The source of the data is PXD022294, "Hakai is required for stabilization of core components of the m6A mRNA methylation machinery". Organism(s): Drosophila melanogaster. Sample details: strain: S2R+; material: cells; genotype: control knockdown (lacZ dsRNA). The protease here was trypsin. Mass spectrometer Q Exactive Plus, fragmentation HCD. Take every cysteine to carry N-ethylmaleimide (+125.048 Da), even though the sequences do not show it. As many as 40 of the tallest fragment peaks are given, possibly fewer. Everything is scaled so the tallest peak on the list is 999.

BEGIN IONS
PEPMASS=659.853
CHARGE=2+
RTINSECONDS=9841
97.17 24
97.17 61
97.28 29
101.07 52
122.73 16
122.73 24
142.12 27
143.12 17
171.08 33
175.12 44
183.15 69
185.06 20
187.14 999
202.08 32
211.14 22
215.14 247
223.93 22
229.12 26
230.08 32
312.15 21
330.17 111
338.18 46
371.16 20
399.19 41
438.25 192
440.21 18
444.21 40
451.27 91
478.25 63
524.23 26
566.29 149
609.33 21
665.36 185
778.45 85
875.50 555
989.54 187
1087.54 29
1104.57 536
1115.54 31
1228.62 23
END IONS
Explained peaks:
y_1+ 175.12
y_2+ 338.18
y_3+ 451.27
y_4+ 566.29
y_5+ 665.36
y_6+ 778.45
y_7+ 875.50
y_7++ 438.25
y_8+ 989.54
y_9+ 1104.57
y_10++ 609.33
b_2+ 215.14
b_3+ 330.17
b_4+ 444.21
y_9-NH3+ 1087.54
b_3-H2O+ 312.15
b_5-NH3+ 524.23
a_2+ 187.14
internal PI-CO 183.15
internal DN-CO 202.08
internal PI 211.14
internal ID 229.12
internal DN 230.08
internal IDNP 440.21
Candidates:
#1 TIDNPIVDLYR [99%]
Modifications: none; Chemical formula: C59H95N15O19; Calculated mass: 1317.6929 Da; Backbone bonds with an ion: 10 of 10; Neutral mass: 1317.691 Da; Order not shown by the fragments: none